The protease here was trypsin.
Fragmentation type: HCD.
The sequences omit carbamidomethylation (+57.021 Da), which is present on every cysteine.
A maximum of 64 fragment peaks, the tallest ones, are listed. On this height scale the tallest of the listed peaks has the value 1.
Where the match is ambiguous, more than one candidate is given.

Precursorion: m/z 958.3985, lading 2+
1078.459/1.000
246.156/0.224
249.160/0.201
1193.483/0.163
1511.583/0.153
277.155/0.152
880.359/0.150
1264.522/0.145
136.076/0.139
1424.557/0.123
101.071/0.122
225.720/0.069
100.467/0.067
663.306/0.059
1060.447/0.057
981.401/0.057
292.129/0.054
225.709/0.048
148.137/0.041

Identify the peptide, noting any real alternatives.
LYQSCADPTGCGTGSDAR
Estimated confidence: 99%

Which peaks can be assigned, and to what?
1078.459 -> y11; 246.156 -> y2; 249.160 -> a2; 1193.483 -> y12; 1511.583 -> y15; 277.155 -> b2; 880.359 -> y9; 1264.522 -> y13; 136.076 -> imm Y; 1424.557 -> y14; 101.071 -> imm Q; 663.306 -> y7; 1060.447 -> y11-H2O; 981.401 -> y10; 292.129 -> int(YQ)

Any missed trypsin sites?
No missed cleavages.

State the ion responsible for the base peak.
m/z: 1078.459 | Ion: y11 | Description: the last 11 residues (PTGCGTGSDAR), charge 1+

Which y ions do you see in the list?
y2, y7, y9, y10, y11, y12, y13, y14 and y15.

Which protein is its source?
Dipeptidyl peptidase 2 (Dpp7, Q9ET22), residues 338 to 355.